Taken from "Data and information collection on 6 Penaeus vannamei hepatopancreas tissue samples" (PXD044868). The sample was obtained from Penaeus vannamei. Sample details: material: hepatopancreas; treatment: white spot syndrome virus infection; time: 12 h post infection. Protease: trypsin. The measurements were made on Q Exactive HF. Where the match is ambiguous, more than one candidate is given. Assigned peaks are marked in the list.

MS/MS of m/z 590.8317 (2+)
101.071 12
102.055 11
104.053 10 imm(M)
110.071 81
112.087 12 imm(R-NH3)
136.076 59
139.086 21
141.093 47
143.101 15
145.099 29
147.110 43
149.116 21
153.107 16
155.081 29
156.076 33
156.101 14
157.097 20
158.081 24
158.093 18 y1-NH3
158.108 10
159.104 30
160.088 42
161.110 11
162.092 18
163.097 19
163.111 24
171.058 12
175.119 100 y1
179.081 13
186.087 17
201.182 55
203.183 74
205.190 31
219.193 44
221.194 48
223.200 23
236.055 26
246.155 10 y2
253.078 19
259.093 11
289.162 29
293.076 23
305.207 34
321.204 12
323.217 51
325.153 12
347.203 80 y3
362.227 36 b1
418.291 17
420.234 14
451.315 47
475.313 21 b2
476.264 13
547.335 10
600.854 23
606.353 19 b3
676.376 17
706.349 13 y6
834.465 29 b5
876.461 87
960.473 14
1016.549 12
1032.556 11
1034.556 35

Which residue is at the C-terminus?
R (arginine).

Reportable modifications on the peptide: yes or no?
Yes. What should be reported: an iTRAQ 8-plex tag on the N-terminus.

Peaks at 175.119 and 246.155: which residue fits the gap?
Delta = 71.036; match: alanine (A) (residue mass 71.037).

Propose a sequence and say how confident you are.
[iTRAQ8plex]-GLMLDTAR
Certainty: 0.99

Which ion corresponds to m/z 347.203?
The identity of the m/z 347.203 peak is y3: the last 3 residues (TAR), charge 1+.

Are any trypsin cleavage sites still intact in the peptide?
Missed cleavages: none.